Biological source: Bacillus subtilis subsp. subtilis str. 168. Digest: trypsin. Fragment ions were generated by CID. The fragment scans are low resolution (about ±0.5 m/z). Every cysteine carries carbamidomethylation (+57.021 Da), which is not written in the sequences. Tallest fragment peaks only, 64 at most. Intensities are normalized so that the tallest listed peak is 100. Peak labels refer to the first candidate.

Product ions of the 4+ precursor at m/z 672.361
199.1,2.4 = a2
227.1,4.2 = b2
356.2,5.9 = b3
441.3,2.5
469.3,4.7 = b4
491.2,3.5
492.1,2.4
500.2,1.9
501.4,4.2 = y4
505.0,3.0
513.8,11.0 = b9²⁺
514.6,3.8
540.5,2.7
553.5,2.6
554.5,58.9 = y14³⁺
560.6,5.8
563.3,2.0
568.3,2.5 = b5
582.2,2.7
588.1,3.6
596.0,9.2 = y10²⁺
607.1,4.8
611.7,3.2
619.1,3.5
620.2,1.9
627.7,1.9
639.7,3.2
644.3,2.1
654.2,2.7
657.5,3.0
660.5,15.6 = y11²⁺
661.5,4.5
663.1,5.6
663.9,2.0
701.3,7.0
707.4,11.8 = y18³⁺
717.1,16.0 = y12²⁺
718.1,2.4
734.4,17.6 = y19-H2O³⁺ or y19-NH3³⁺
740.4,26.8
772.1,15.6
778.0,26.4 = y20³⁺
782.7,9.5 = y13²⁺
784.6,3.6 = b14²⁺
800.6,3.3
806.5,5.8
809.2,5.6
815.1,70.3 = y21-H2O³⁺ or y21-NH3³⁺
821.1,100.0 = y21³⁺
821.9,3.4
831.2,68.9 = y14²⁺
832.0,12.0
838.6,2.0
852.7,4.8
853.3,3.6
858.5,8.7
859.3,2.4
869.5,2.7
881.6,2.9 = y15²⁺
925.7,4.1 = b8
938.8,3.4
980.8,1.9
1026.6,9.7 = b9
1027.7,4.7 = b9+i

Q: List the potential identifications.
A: ILEIVDKNTPMLEAFREADNVLR
ID confidence: secure